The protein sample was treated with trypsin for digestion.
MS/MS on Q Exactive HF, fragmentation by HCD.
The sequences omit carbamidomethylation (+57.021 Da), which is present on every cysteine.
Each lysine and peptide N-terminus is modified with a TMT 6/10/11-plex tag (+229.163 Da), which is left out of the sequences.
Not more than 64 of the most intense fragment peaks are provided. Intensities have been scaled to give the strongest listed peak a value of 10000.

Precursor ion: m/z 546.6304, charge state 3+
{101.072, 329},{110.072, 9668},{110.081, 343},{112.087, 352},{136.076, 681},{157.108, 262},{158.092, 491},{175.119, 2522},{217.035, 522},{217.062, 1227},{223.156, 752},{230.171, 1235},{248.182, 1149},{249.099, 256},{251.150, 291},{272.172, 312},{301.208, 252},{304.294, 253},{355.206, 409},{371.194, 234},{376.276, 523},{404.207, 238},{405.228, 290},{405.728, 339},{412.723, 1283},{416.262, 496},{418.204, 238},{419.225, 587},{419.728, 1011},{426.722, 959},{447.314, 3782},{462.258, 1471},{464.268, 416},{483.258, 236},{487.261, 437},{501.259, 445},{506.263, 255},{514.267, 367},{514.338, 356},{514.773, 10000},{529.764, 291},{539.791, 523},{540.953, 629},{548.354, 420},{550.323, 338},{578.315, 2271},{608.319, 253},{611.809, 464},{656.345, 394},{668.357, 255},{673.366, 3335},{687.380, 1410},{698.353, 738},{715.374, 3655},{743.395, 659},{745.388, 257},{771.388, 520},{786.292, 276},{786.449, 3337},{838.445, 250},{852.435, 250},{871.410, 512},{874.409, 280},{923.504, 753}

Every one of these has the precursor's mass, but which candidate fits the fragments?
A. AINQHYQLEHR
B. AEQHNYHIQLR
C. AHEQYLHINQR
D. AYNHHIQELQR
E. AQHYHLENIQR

Pick D, AYNHHIQELQR. b and y ions with a match: 2 for A, 4 for B, 3 for C, 15 for D and 5 for E.

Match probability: 0.99
Peak assignments: {"Q immonium": 101.072, "H immonium": 110.072, "R-NH3 immonium": 112.087, "Y immonium": 136.076, "y1-H2O": 157.108, "y1-NH3": 158.092, "y1": 175.119, "internal HI-CO": 223.156, "tag ion": 230.171, "internal HI": 251.150, "b1": 301.208, "internal IQE": 371.194, "y3": 416.262, "b5-NH3++": 418.204, "b5++": 426.722, "y7++": 462.258, "b2": 464.268, "b6++": 483.258, "p-NH3+++": 540.953, "a3": 550.323, "b3": 578.315, "b8++": 611.809, "y5-NH3": 656.345, "b9++": 668.357, "y5": 673.366, "a4": 687.380, "b4-NH3": 698.353, "b4": 715.374, "y6": 786.449, "b5": 852.435, "y7": 923.504}